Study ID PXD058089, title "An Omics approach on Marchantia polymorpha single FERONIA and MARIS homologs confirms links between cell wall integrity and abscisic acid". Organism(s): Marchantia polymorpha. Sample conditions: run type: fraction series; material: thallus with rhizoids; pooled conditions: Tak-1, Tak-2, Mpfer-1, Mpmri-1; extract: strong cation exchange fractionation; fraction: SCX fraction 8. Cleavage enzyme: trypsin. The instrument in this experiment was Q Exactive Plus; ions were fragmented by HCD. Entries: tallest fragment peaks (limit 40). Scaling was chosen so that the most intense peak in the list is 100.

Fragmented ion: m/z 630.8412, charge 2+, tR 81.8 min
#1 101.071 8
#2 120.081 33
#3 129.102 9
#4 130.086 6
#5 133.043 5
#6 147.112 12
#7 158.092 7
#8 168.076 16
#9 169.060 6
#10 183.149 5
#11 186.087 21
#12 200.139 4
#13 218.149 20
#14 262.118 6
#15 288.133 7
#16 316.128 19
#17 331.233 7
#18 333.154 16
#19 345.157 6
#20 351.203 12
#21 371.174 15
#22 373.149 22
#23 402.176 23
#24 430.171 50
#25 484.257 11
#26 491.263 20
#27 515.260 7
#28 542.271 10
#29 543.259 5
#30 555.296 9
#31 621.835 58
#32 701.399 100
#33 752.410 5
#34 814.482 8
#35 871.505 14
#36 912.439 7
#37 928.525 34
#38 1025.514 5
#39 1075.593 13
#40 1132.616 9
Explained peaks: y1 +K = 147.112 | y2 +A = 218.149 | y3 +I = 331.233 | y4 +C[Carbamidomethyl] = 491.263 | y6 +PI = 701.399 | y6++ = 351.203 | y7 +L = 814.482 | y8 +G = 871.505 | y9 +G = 928.525 | y10 +F = 1075.593 | y11 +G = 1132.616 | b2 +QG = 186.087 | b3 +F = 333.154 | y1-H2O = 129.102 | y1-NH3 = 130.086 | y2-H2O = 200.139 | b2-H2O = 168.076 | b2-NH3 = 169.060 | b3-NH3 = 316.128 | b4-NH3 = 373.149 | b5-NH3 = 430.171 | b6-H2O = 542.271 | b6-NH3 = 543.259 | b8-H2O = 752.410 | b9-H2O = 912.439 | b10-H2O = 1025.514 | a1 = 101.071 | a2 = 158.092 | parent-H2O++ = 621.835 | int(GFG) = 262.118 | int(C[Carbamidomethyl]IA) = 345.157 | int(PIC[Carbamidomethyl]) = 371.174 | int(LPIC[Carbamidomethyl]) = 484.257 | int(PIC[Carbamidomethyl]IA) = 555.296 | F immonium = 120.081 | C(cam) immonium = 133.043
Interpretation: QGFGGLPIC[Carbamidomethyl]IAK [high]
Formula: C57H93N15O15S
Mass error: -1.4 ppm
Explained intensity: 94%
Bond coverage: 10 of 11
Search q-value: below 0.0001
From protein: formate--tetrahydrofolate ligase (Mp_7g15390, A0AAF6BZV5)
Organism: Marchantia polymorpha
Observed mass: 1259.668 Da